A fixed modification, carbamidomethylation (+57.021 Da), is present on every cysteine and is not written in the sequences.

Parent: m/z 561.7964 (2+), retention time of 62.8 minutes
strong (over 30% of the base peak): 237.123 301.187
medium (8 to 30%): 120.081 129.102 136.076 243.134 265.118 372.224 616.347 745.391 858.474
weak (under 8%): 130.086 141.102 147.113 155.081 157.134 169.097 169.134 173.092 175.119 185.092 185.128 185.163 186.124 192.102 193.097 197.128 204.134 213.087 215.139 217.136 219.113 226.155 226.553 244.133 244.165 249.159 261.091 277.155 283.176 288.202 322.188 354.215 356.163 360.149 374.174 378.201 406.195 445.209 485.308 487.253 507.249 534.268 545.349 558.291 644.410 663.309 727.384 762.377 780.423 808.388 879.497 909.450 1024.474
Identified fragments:
129.102: y1-H2O
130.086: y1-NH3
136.076: imm Y
141.102: AP-CO internal
147.113: y1
155.081: PG internal
157.134: IA-CO internal
169.097: AP internal
185.128: IA internal
186.124: y2-H2O
204.134: y2
215.139: LE-CO internal
237.123: a2
243.134: LE internal
249.159: YL-CO internal
261.091: EM internal
265.118: b2
277.155: YL internal
283.176: y3-H2O
301.187: y3
354.215: y4-H2O
356.163: LEM-H2O internal
372.224: y4
374.174: LEM internal
378.201: b3
406.195: YLE internal
445.209: EMIA internal
485.308: y5
507.249: b4
616.347: y6
727.384: y7-H2O
745.391: y7
858.474: y8
Candidate sequences:
1. TYLEMIAPGK, confident
Calculated monoisotopic mass: 1121.5791 Da
Precursor error: -0.7 ppm
Protein: ABC-type dipeptide transport system, periplasmic component (Ferpe_2007, H9UEW1)
Residues: 462-471
Measured neutral mass: 1121.578 Da

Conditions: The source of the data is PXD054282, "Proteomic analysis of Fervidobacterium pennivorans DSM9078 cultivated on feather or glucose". The sample is from Fervidobacterium pennivorans DSM 9078. Enzyme: trypsin. MS/MS acquired on Orbitrap Exploris 480.